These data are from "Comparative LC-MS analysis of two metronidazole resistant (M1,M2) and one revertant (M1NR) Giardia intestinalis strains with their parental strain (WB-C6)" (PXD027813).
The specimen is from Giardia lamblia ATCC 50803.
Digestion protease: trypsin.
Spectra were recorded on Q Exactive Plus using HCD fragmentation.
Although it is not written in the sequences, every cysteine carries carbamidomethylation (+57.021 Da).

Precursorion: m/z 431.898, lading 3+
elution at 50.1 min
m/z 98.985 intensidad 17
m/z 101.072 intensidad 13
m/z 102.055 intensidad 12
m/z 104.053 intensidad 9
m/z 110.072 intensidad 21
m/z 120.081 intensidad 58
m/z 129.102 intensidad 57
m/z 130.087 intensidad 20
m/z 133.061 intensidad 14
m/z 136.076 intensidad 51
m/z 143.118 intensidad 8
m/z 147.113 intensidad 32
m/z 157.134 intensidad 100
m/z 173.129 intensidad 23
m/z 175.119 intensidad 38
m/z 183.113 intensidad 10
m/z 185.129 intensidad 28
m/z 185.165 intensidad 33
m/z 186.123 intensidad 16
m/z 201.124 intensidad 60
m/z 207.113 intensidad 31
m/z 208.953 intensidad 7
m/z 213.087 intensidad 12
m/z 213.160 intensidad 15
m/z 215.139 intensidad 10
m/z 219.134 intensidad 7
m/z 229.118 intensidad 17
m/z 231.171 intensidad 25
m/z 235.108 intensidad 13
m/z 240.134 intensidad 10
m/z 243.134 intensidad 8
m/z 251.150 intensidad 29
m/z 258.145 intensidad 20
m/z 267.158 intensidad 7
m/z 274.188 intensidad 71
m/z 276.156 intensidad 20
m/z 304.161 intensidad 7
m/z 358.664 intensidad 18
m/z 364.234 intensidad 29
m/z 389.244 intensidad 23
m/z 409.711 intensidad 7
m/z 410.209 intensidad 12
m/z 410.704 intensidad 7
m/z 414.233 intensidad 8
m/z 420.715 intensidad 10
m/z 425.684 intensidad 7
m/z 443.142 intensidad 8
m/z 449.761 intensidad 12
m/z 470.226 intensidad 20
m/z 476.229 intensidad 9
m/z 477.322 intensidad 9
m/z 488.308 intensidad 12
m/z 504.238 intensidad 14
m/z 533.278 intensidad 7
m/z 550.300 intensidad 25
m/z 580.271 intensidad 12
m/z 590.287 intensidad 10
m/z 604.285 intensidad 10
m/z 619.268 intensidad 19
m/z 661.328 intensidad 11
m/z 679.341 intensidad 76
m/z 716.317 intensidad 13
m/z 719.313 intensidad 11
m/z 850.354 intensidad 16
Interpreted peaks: y1 +R = 175.12, y2 +V = 274.19, y4 +DD = 504.24, y5 +D = 619.27, y6 +P = 716.32, y6++ = 358.66, b2 +IH = 251.15, b3 +L = 364.23, b4 +L = 477.32, Imm-H = 110.07
Shortlist:
1. IHLLTPDDDVR: very strong
Molecular formula: C56H92N16O19 | Calculated mass: 1292.6725 Da | Intensity explained: 19% | Bonds covered: 8 of 10 | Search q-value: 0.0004 | Taxon: Giardia intestinalis | Neutral mass: 1292.672 Da | Residues the ladder does not order: I1-H2